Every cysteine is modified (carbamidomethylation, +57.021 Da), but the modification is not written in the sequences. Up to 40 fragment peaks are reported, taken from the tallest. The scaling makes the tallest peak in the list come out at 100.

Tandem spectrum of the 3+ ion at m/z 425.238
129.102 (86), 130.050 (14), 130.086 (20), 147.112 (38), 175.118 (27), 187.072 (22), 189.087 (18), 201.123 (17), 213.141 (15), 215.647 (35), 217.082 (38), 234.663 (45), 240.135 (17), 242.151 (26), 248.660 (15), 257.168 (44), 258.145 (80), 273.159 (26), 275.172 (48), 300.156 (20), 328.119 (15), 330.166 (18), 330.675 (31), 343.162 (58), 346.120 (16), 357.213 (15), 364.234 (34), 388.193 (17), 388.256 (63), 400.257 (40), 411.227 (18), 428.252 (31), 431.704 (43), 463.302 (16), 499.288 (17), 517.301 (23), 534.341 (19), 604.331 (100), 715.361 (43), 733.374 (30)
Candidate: IKDALESEIQK - very strong, 99%
Modifications: none
Stretches of unproven order: I1-D3
Labelled peaks:
m/z 604.331: y5
m/z 129.102: y1-H2O
m/z 258.145: y2-NH3
m/z 388.256: y3
m/z 275.172: y2
m/z 715.361: y6-H2O
m/z 400.257: a4
m/z 217.082: ES internal
m/z 147.112: y1
m/z 428.252: b4
m/z 733.374: y6
m/z 242.151: IQ internal
m/z 517.301: y4
m/z 187.072: DA internal
m/z 130.086: y1-NH3
m/z 300.156: DAL internal
m/z 330.166: LES internal
m/z 189.087: ES-CO internal
m/z 411.227: b4-NH3
m/z 499.288: y4-H2O
m/z 357.213: b3

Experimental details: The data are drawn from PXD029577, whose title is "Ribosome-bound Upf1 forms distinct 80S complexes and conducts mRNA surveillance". Organism: Saccharomyces cerevisiae. Digestion protease: trypsin.